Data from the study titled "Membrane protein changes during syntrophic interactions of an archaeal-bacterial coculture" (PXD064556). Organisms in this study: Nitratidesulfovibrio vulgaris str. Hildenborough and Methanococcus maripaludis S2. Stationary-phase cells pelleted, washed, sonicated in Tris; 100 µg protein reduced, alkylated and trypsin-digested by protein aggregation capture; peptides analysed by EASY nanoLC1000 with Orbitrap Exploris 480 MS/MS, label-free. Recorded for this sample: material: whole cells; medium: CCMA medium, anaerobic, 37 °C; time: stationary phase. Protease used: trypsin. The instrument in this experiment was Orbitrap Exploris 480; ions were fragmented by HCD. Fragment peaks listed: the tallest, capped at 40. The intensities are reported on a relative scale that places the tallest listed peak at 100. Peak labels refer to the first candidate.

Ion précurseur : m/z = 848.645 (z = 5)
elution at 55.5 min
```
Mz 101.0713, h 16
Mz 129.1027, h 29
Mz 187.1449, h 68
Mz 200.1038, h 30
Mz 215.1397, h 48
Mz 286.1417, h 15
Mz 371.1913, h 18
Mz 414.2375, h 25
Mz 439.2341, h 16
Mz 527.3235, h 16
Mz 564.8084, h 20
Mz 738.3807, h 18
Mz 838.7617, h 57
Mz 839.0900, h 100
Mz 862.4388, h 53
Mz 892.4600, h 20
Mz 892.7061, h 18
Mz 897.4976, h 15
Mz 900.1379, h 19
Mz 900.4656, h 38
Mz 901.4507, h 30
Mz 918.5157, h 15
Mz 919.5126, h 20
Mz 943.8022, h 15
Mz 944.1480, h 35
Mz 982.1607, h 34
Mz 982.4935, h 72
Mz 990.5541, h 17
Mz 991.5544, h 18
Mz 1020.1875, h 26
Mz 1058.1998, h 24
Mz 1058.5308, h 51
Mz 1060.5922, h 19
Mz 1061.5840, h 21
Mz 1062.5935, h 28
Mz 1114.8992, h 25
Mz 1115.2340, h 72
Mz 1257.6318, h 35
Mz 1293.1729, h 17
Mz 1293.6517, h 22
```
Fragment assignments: y3 +TYR (439.2341); y6 +ALD (738.3807); y7 +Y (901.4507); y9(2+) +VK (564.8084); y21(2+) (1257.6318); y21(3+) (838.7617); y22(2+) +A (1293.1729); y22(3+) (862.4388); y23(3+) +L (900.1379); y24(3+) +M (943.8022); y25(3+) +D (982.1607); y27(3+) +DI (1058.1998); y29(3+) +GL (1114.8992); b2 +TL (215.1397); b4 +AQ (414.2375); b5 +I (527.3235); b8 +EQL (897.4976); a2 (187.1449); int(AQ) (200.1038); int(GLD) (286.1417); imm(Q) (101.0713); y21(3+) M+1 (839.0900); y23(3+) M+1 (900.4656); y25(3+) M+1 (982.4935); y27(3+) M+1 (1058.5308); y29(3+) M+1 (1115.2340)
Ranking: {"TLAQIEQLGLDIDMLAPDHGLIFRGYDDVKYALDTYR": "90%"}
Modified residues: none